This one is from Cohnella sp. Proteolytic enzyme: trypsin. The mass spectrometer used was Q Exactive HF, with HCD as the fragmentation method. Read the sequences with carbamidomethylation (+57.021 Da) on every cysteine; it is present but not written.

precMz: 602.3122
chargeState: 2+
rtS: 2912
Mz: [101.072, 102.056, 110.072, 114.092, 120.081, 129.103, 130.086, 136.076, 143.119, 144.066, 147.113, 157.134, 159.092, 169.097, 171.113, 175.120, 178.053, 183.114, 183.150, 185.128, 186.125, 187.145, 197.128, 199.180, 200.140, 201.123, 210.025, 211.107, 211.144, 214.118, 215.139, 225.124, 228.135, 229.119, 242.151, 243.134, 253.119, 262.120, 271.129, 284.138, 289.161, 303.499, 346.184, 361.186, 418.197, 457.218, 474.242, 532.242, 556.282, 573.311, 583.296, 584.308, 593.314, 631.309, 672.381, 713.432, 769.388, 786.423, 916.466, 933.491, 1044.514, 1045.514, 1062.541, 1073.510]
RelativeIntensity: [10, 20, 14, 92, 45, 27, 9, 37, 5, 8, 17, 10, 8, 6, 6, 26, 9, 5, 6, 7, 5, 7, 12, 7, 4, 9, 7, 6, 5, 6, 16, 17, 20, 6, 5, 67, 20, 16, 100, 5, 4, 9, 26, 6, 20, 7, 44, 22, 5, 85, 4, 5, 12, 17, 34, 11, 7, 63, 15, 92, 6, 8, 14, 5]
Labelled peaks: 101.072 = immonium Q | 102.056 = immonium E | 114.092 = a1 | 120.081 = immonium F | 175.120 = y1 | 186.125 = internal NV-CO | 200.140 = internal VQ-CO | 214.118 = internal NV | 228.135 = internal VQ | 243.134 = a2 | 253.119 = b2-H2O | 262.120 = internal FN | 271.129 = b2 | 289.161 = y2 | 346.184 = y3 | 361.186 = internal FNV | 418.197 = b3 | 457.218 = y4-NH3 | 474.242 = y4 | 532.242 = b4 | 556.282 = y5-NH3 | 573.311 = y5 | 631.309 = b5 | 672.381 = y6 | 786.423 = y7 | 916.466 = y8-NH3 | 933.491 = y8 | 1044.514 = y9-H2O | 1045.514 = y9-NH3 | 1062.541 = y9
Best hit: (ac)-VEFNVVQGNR
Probability: 0.90
Molecular formula: C52H82N16O17
Calculated mass: 1202.6044 Da
Share of listed intensity explained: 74%
Order taken from the database: none